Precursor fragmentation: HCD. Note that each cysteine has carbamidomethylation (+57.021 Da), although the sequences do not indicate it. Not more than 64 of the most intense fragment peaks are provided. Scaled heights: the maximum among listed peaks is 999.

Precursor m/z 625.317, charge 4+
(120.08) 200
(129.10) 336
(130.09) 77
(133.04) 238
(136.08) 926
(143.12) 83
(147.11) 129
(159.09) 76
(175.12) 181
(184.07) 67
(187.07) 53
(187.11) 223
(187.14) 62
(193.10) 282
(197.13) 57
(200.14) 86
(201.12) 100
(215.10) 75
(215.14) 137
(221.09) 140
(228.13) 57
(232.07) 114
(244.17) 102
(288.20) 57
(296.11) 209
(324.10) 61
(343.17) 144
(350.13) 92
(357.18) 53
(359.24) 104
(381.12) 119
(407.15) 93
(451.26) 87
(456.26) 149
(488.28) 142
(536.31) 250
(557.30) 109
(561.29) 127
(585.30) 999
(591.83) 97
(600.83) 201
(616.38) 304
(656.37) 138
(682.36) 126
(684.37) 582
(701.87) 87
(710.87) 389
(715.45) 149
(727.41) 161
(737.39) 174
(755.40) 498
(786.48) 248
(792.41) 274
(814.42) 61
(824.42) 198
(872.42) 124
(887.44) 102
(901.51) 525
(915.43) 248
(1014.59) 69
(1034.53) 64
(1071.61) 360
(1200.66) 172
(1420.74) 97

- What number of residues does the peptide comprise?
  The peptide is 22 residues long.

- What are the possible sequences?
  RADIEVACYGYEGIDAVKEALR
Confidence: 0.99
Runners-up: none

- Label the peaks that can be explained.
  Imm-C(cam) 133.04; Imm-Y 136.08; y1+ 175.12; AD internal 187.07; YG-CO internal 193.10; YG internal 221.09; AC internal 232.07; y2+ 288.20; CY-CO internal 296.11; CY internal 324.10; b3+ 343.17; GYE internal 350.13; GIDA internal 357.18; y3+ 359.24; CYG internal 381.12; GYEG internal 407.15; y8++ 451.26; b4+ 456.26; y4+ 488.28; y10++ 536.31; a5+ 557.30; b5+ 585.30; y11-H2O++ 591.83; y11++ 600.83; y5+ 616.38; a6+ 656.37; y12++ 682.36; b6+ 684.37; y13-H2O++ 701.87; y13++ 710.87; y6+ 715.45; a7+ 727.41; b7-H2O+ 737.39; b7+ 755.40; y7+ 786.48; y14++ 792.41; y15++ 872.42; a8+ 887.44; y8+ 901.51; b8+ 915.43; y9+ 1014.59; y10+ 1071.61; y11+ 1200.66; y13+ 1420.74

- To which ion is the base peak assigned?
  The peak at m/z 585.30 is assigned to b5+, which represents the first 5 residues (RADIE), charge 1+.

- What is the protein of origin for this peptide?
  Eukaryotic translation initiation factor 2 subunit 1 (EIF2S1, P05198), residues 192 to 213.